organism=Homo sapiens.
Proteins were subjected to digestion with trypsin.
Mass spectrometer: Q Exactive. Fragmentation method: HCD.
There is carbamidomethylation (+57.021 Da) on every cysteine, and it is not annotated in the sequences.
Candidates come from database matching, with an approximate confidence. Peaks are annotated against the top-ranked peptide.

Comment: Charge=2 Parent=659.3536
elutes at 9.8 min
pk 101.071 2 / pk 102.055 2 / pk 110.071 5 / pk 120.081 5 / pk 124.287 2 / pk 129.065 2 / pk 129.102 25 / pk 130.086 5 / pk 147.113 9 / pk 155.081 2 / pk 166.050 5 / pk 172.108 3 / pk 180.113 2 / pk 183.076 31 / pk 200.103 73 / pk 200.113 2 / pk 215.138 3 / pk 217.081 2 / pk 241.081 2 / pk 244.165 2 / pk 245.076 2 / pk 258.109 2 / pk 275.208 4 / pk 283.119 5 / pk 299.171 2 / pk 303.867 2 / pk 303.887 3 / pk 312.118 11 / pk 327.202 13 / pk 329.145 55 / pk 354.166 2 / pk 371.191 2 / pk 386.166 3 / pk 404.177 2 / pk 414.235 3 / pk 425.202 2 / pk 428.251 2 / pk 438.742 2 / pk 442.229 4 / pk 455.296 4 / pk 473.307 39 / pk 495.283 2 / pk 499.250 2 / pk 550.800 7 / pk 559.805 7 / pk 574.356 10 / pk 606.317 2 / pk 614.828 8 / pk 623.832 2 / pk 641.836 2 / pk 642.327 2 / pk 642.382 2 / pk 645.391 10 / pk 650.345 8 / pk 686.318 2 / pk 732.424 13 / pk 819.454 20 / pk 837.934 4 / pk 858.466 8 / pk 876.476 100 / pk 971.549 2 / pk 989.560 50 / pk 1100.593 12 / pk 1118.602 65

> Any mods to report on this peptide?
None to report.

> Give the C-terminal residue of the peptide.
Lysine [K].

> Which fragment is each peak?
  101.071 imm(Q)
  102.055 imm(E)
  129.102 y1-H2O
  130.086 y1-NH3
  147.113 y1
  172.108 a2
  183.076 b2-NH3
  200.103 b2
  258.109 int(QE)
  275.208 y2
  312.118 b3-NH3
  327.202 int(PTK)
  329.145 b3
  371.191 int(QEL)
  414.235 a4
  425.202 b4-NH3
  428.251 int(TPTK)
  438.742 y9++
  442.229 b4
  455.296 y4-H2O
  473.307 y4
  495.283 y10++
  499.250 b5
  550.800 y11-H2O++
  559.805 y11++
  574.356 y5
  614.828 y12-H2O++
  623.832 y12++
  645.391 y6
  650.345 prec-H2O++
  732.424 y7
  819.454 y8
  858.466 y9-H2O
  876.476 y9
  971.549 y10-H2O
  989.560 y10
  1100.593 y11-H2O
  1118.602 y11

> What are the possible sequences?
AQELGSSATPTKK, probability 0.99

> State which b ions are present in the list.
b2, b3, b4 and b5.

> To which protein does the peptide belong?
Unconventional myosin-XVIIIb (MYO18B, Q8IUG5), residues 128 to 140.

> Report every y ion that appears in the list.
y1, y2, y4, y5, y6, y7, y8, y9, y10, y11 and y12.

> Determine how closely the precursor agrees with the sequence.
Error -0.7 ppm vs. calculated m/z 659.3541.